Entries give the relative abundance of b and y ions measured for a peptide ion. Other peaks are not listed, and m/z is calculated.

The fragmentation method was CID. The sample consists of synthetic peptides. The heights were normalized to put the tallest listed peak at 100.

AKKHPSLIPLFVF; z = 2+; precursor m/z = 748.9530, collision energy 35
265.155 <1> y2
325.193 <1> b6(2+)
328.234 <1> b3
412.223 <1> y3
438.277 <1> b8(2+)
465.293 <2> b4
525.307 <1> y4
543.345 <2> b10(2+)
562.346 <1> b5
585.340 <1> y10(2+)
616.879 <29> b11(2+)
622.360 <21> y5
649.378 <2> b6
649.387 <2> y11(2+)
666.414 <100> b12(2+)
713.434 <1> y12(2+)
735.444 <2> y6
762.462 <2> b7
848.528 <1> y7
875.546 <34> b8
935.560 <1> y8
972.599 <1> b9
1032.613 <6> y9
1085.683 <5> b10
1169.672 <5> y10
1232.751 <4> b11
1297.767 <2> y11
1331.820 <1> b12
1425.862 <1> y12

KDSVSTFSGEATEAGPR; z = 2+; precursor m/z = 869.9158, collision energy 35
244.129 <1> b2
272.172 <2> y2
329.193 <6> y3
331.161 <5> b3
400.230 <24> y4
430.230 <4> b4
444.215 <1> y9(2+)
455.219 <1> b9(2+)
517.262 <4> b5
529.273 <11> y5
555.259 <1> b11(2+)
561.265 <2> y11(2+)
618.309 <8> b6
630.321 <21> y6
655.305 <3> y13(2+)
670.304 <2> b13(2+)
701.358 <39> y7
704.839 <5> y14(2+)
734.334 <1> b15(2+)
748.355 <5> y15(2+)
765.378 <22> b7
782.860 <4> b16(2+)
805.868 <12> y16(2+)
830.400 <16> y8
852.410 <69> b8
887.422 <53> y9
909.431 <3> b9
974.454 <100> y10
1038.474 <19> b10
1109.511 <6> b11
1121.522 <61> y11
1210.559 <9> b12
1222.570 <45> y12
1309.602 <79> y13
1339.601 <18> b13
1408.670 <10> y14
1410.638 <9> b14
1467.660 <3> b15
1495.702 <15> y15
1564.713 <4> b16
1610.729 <14> y16

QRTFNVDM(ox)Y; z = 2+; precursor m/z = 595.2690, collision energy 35
182.081 <10> y1
267.145 <1> b4(2+)
285.167 <9> b2
324.167 <1> b5(2+)
329.117 <25> y2
386.215 <8> b3
431.214 <11> b7(2+)
444.144 <53> y3
504.732 <100> b8(2+)
531.240 <3> y8(2+)
533.283 <17> b4
543.212 <16> y4
647.326 <19> b5
657.255 <12> y5
746.394 <65> b6
804.323 <2> y6
861.421 <32> b7
905.371 <15> y7
1008.457 <12> b8
1061.472 <1> y8

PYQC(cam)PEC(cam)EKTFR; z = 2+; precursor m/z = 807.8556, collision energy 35
261.123 <7> b2
322.187 <3> y2
389.182 <16> b3
423.235 <8> y3
485.227 <1> y7(2+)
533.753 <4> y8(2+)
549.213 <13> b4
551.330 <12> y4
613.768 <8> y9(2+)
646.265 <2> b5
647.266 <1> b10(2+)
677.798 <15> y10(2+)
680.373 <6> y5
720.800 <1> b11(2+)
759.329 <24> y11(2+)
775.308 <5> b6
840.403 <11> y6
935.339 <1> b7
969.446 <4> y7
1064.381 <4> b8
1066.499 <100> y8
1192.476 <5> b9
1226.529 <44> y9
1293.524 <1> b10
1354.588 <8> y10
1440.592 <3> b11
1517.651 <1> y11

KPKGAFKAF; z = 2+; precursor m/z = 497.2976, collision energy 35
166.086 <5> y1
226.155 <7> b2
237.123 <4> y2
292.166 <1> y5(2+)
315.192 <1> b6(2+)
354.250 <2> b3
365.218 <1> y3
379.240 <8> b7(2+)
384.724 <2> y7(2+)
411.271 <1> b4
414.758 <100> b8(2+)
433.250 <4> y8(2+)
482.309 <2> b5
512.287 <1> y4
583.324 <1> y5
629.377 <5> b6
640.345 <4> y6
757.472 <8> b7
768.440 <8> y7
828.509 <2> b8
865.493 <7> y8

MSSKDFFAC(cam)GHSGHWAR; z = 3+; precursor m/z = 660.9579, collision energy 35
219.080 <2> b2
246.156 <3> y2
275.121 <1> b5(2+)
285.151 <1> y4(2+)
306.112 <1> b3
357.178 <3> y6(2+)
422.189 <2> b7(2+)
425.707 <9> y7(2+)
432.235 <8> y3
434.207 <4> b4
454.218 <4> y8(2+)
534.233 <14> y9(2+)
537.723 <2> b9(2+)
549.234 <10> b5
566.234 <5> b10(2+)
569.294 <24> y4
569.752 <24> y10(2+)
626.316 <28> y5
634.763 <16> b11(2+)
643.286 <80> y11(2+)
678.279 <12> b12(2+)
696.302 <5> b6
706.790 <4> b13(2+)
713.348 <36> y6
716.820 <62> y12(2+)
774.333 <100> y13(2+)
775.319 <13> b14(2+)
838.381 <31> y14(2+)
843.371 <6> b7
850.407 <7> y7
868.359 <6> b15(2+)
881.897 <55> y15(2+)
903.877 <7> b16(2+)
907.428 <13> y8
914.408 <6> b8
925.413 <55> y16(2+)
1067.459 <4> y9
1074.438 <2> b9
1131.460 <5> b10
1138.496 <3> y10
1268.519 <1> b11
1285.564 <1> y11
1355.551 <1> b12
1412.572 <1> b13
1432.633 <1> y12
1547.660 <1> y13
1675.755 <1> y14